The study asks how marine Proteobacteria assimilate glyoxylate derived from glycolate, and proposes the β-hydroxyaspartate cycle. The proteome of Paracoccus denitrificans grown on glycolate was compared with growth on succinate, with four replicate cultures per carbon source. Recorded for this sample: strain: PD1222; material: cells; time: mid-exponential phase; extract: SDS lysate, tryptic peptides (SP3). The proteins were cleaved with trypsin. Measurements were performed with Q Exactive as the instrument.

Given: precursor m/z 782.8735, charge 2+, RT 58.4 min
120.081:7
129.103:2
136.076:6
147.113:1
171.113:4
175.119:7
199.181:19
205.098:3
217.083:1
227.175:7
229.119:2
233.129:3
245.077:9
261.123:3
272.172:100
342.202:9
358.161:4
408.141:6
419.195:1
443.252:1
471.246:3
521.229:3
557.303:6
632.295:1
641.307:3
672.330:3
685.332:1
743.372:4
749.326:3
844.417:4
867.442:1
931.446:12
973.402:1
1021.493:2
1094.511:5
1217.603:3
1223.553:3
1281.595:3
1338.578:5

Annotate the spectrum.
ion	m/z
y_1 +R	175.119
y_2 +P	272.172
y_5 +GLD	557.303
y_6 +D	672.330
y_7 +A	743.372
y_8 +T	844.417
y_9 +S	931.446
y_10 +Y	1094.511
y_11 +E	1223.553
y_12 +D	1338.578
b_2 +LL	227.175
b_3 +D	342.202
b_4 +E	471.246
a_2	199.181
a_4	443.252
internal GL	171.113
internal DE-CO	217.083
internal LD	229.119
internal DE	245.077
internal LDE	358.161
internal DEY	408.141
Y immonium	136.076

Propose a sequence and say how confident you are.
LLDEYSTADGLDPR (90%)